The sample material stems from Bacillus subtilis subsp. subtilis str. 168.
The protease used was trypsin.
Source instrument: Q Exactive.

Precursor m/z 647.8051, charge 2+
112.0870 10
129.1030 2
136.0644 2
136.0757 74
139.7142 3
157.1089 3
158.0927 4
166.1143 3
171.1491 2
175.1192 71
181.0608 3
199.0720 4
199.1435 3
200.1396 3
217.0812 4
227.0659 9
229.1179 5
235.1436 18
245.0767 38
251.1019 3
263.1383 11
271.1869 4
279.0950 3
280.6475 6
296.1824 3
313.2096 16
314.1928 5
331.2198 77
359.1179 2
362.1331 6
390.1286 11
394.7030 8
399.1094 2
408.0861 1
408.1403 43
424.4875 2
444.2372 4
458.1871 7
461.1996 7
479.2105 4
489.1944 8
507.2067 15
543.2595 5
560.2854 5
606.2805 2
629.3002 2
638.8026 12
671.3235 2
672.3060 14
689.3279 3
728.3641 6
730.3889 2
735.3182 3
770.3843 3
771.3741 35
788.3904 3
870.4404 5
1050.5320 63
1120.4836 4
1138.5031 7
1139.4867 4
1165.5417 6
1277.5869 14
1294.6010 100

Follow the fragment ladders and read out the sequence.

With m/z 647.8051 and charge 2+, the precursor has a neutral mass of 1293.596 Da.

y ladder from the C-terminus, baseline water + proton = 19.018:
y1 175.1192: +156.1014 = R
y2 331.2198: +156.1006 = R
y4 560.2854: +229.0656 = a gap that may be D + N (this step gives no order)
y5 689.3279: +129.0425 = E
y6 788.3904: +99.0625 = V
y8 1050.5320: +262.1416 = a gap that may be V + Y (this step gives no order)
y9 1165.5417: +115.0097 = D
Subtracting the last y ion from MH+: 129.06 = E

The b ions, taken from the N-terminus, build up from a proton (1.007):
b2 245.0767: +244.0694 = a gap that may be D + E, or M(+15.99) + P (this step gives no order)
b3 408.1403: +163.0636 = Y
b4 507.2067: +99.0664 = V
b5 606.2805: +99.0738 = V
b6 735.3182: +129.0377 = E
b 1120.4836: +385.1654 = a stretch of undetermined residues
From the last b ion to the whole peptide (MH+ - H2O): 156.11 = R

Sequence with mass gaps: EDYVVE(229.0656 Da)RR.

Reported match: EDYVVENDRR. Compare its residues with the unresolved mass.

The gap of 229.0656 is ND, calculated 229.070.
Calculated mass 1293.595 Da; observed 1293.596 Da.

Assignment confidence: confident
Assignments: 1294.60 [precursor], 331.22 [y2], 136.08 [immonium Y], 175.12 [y1], 1050.53 [y8], 408.14 [b3], 245.08 [b2], 771.37 [y6-NH3], 235.14 [internal YV-CO], 313.21 [y2-H2O], 507.21 [b4], 672.31 [y5-NH3], 638.80 [precursor-H2O^2], 263.14 [internal YV], 390.13 [b3-H2O], 112.09 [immonium R-NH3], 227.07 [b2-H2O], 394.70 [y6^2], 489.19 [b4-H2O], 458.19 [internal VEND], 1165.54 [y9], 560.29 [y4], 870.44 [y7-NH3], 543.26 [y4-NH3], 229.12 [internal VE], 314.19 [y2-NH3], 444.24 [y7^2], 479.21 [a4], 217.08 [a2], 1120.48 [b9], 158.09 [y1-NH3], 735.32 [b6], 689.33 [y5], 770.38 [y6-H2O], 279.10 [internal DY], 788.39 [y6], 251.10 [internal DY-CO], 157.11 [y1-H2O], 199.14 [internal VV], 171.15 [internal VV-CO], 606.28 [b5], 359.12 [internal END], 671.32 [y5-H2O]